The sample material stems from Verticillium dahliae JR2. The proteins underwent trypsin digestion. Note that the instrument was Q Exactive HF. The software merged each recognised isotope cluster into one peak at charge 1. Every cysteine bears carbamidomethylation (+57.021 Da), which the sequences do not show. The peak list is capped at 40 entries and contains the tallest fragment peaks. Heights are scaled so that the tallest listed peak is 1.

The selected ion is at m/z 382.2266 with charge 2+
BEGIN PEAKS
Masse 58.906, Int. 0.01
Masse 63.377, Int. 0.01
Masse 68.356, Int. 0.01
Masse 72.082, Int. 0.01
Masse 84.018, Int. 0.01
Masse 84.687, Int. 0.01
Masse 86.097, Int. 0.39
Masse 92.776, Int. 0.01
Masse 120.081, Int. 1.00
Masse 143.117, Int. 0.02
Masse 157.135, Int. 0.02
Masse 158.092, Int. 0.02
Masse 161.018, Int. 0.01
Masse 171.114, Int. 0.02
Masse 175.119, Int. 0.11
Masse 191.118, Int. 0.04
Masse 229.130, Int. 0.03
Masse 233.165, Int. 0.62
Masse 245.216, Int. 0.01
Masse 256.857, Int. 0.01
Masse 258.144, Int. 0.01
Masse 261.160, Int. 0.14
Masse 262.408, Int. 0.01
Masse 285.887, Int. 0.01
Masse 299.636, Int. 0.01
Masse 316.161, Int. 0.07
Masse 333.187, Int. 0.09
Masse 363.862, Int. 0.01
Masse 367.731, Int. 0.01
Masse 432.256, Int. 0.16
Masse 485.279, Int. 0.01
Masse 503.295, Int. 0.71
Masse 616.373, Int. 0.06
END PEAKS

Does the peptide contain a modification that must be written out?
None to report.

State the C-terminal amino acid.
Residue: arginine (R).

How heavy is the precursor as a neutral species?
Computed: 762.439 Da. Method: (m/z − 1.00728) × 2.

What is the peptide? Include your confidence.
{"FLAVSAR": 0.99}

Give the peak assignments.
120.081 is immonium F, 503.295 is y5, 233.165 is a2, 86.097 is immonium L/I, 432.256 is y4, 261.160 is b2, 175.119 is y1, 333.187 is y3, 316.161 is y3-NH3, 616.373 is y6, 229.130 is y2-NH3, 143.117 is int AV-CO, 158.092 is y1-NH3, 171.114 is int AV, 485.279 is y5-H2O, 258.144 is int AVS, 72.082 is immonium V

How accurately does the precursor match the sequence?
Expected m/z 382.2267; deviation -0.2 ppm.

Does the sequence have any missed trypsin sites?
Count: 0.

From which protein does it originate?
Mitochondrial ATP synthase epsilon chain domain-containing protein (BJF96_g425, A0A2J8FML9), residues 15 to 21.